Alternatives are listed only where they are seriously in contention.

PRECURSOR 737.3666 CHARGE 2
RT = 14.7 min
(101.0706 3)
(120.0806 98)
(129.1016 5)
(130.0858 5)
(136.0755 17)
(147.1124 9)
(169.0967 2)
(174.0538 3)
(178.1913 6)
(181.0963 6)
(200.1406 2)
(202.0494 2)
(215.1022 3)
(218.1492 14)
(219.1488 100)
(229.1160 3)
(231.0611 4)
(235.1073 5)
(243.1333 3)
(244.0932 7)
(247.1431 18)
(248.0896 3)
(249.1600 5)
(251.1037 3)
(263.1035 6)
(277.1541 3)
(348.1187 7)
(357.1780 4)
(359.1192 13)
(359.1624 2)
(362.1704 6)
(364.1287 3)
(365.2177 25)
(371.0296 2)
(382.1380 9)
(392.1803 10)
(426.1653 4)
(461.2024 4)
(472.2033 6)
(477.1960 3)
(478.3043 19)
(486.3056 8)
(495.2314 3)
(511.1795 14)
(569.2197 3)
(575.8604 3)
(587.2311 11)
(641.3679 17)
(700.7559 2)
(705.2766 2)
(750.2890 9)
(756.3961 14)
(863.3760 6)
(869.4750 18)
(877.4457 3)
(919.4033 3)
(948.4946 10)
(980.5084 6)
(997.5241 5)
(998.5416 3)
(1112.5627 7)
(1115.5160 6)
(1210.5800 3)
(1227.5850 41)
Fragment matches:
- 147.1124: y1 +K
- 218.1492: y2 +A
- 365.2177: y3 +F
- 478.3043: y4 +L
- 641.3679: y5 +Y
- 756.3961: y6 +D
- 869.4750: y7 +L
- 997.5241: y8 +Q
- 1112.5627: y9 +D
- 1227.5850: y10 +D
- 247.1431: b2 +FV
- 362.1704: b3 +D
- 477.1960: b4 +D
- 129.1016: y1-H2O
- 130.0858: y1-NH3
- 200.1406: y2-H2O
- 980.5084: y8-NH3
- 219.1488: a2
- 215.1022: int(VD)
- 229.1160: int(LD)
- 231.0611: int(DD)
- 244.0932: int(DQ)
- 249.1600: int(YL-CO)
- 277.1541: int(YL)
- 357.1780: int(DQL)
- 359.1192: int(DDQ)
- 392.1803: int(LDY)
- 472.2033: int(DDQL)
- 101.0706: Q immonium
- 120.0806: F immonium
- 136.0755: Y immonium
Best hit: FVDDQLDYLFAK [firm]
Monoisotopic mass: 1472.7187 Da; Mass error: -0.1 ppm; Bond coverage: 10 of 11; Observed mass: 1472.719 Da

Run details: For digestion, trypsin was used. Instrument: Orbitrap Fusion Lumos.